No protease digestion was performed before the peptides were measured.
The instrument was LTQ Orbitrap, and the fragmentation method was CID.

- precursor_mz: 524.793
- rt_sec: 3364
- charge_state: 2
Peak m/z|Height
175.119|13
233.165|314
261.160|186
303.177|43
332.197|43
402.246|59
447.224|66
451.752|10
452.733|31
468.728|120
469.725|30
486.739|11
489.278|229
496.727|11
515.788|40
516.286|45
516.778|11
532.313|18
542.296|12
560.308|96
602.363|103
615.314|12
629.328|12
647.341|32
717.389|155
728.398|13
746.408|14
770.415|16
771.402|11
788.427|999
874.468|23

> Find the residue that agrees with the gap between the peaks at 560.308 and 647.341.
The interval measures 87.033 and matches serine (S), residue mass 87.032.

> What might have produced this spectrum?
* FLIDASQRV - confident

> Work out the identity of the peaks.
233.165  a2
261.160  b2
402.246  y3
515.788  precursor-18(2+)
516.286  precursor-18(2+) isotope
532.313  a5
542.296  b5-18
560.308  b5
629.328  b6-18
647.341  b6
770.415  y7-18
771.402  y7-17
788.427  y7

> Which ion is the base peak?
m/z 788.427 is identified as y7, representing the last 7 residues (IDASQRV), charge 1+.

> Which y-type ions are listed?
y3 and y7.

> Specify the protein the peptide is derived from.
Collagen alpha-5(VI) chain (COL6A5, A8TX70), residues 2294 to 2302.

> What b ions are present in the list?
b2, b5 and b6.